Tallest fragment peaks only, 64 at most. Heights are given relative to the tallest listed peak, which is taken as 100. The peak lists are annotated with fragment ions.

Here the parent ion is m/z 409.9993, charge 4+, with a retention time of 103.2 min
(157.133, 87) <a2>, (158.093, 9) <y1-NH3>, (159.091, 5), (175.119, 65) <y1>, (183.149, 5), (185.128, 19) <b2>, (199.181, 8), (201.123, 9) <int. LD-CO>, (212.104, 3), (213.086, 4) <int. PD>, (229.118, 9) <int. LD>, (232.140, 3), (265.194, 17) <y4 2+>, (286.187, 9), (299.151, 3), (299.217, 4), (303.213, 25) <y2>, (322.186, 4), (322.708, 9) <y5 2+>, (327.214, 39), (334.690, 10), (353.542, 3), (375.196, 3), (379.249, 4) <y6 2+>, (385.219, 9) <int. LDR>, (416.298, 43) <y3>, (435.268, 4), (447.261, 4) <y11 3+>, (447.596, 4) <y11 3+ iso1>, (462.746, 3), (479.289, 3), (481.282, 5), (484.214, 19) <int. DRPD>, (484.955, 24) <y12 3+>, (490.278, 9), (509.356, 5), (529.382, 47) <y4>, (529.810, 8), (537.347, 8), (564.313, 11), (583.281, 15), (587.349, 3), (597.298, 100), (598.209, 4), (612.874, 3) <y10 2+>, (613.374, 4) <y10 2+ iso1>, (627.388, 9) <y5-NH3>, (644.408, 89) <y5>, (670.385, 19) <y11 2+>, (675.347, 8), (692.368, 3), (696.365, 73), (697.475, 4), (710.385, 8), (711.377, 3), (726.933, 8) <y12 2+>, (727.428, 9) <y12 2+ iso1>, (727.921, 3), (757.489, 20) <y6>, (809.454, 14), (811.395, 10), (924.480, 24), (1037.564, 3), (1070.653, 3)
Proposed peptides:
* ALLDRPDVIDLLKR, 0.99
Calculated monoisotopic mass: 1635.9672 Da; Precursor error: +0.6 ppm; Explained intensity: 57%; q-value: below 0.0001; Source protein: Hint domain-containing protein (SPO2693, Q5LQ03); Organism: Ruegeria pomeroyi; Order not shown by the fragments: A1-L2, R5-V8

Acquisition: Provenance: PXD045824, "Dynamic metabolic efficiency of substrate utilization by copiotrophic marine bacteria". Organisms in this study: Alteromonas macleodii and Ruegeria pomeroyi DSS-3. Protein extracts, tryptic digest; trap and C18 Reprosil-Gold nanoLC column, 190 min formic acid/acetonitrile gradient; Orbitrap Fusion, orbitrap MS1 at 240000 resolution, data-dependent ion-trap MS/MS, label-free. Sample details: strain: DSS-3; material: cells; medium: glucose + acetate. Peptides were generated by digestion with trypsin. Instrument used: Orbitrap Fusion.